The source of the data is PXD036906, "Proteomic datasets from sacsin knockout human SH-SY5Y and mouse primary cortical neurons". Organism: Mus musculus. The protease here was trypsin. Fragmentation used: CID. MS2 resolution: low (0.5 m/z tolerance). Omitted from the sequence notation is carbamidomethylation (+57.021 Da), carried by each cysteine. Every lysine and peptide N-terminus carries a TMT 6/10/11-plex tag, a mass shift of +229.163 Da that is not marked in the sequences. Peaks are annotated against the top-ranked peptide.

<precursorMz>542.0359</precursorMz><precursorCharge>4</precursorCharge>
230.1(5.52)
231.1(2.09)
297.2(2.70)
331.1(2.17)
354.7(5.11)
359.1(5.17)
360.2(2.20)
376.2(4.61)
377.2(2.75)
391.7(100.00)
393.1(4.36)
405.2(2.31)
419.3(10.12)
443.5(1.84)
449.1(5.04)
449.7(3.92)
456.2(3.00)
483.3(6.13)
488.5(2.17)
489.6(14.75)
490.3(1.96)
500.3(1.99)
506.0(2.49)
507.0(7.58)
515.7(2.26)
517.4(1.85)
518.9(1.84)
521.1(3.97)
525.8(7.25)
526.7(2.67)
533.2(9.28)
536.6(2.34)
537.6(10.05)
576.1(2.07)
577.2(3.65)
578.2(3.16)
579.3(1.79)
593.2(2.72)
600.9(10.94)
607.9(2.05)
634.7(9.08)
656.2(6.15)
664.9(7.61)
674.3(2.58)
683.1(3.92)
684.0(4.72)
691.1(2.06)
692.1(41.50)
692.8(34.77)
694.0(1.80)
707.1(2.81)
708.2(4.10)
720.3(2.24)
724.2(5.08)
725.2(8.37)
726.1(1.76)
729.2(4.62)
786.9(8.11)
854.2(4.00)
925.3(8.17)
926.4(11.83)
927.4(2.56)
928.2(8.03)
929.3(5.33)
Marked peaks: 376.2 is y1; 391.7 is y4^2+; 600.9 is y8^2+; 664.9 is y9^2+; 786.9 is y11^2+; 419.3 is b5^2+; 634.7 is b9^2+; 692.1 is b10^2+; 537.6 is precursor-H2O^4+
Peptide candidates:
* LLHDEQSTDDSRYK (99%)
Molecular formula: C87[13C]8H151N23[15N]2O32; Theoretical neutral mass: 2164.1166 Da; Intensity explained: 44%; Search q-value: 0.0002; Protein match: Girdin (Ccdc88a, Q5SNZ0); Protein's organism: Mus musculus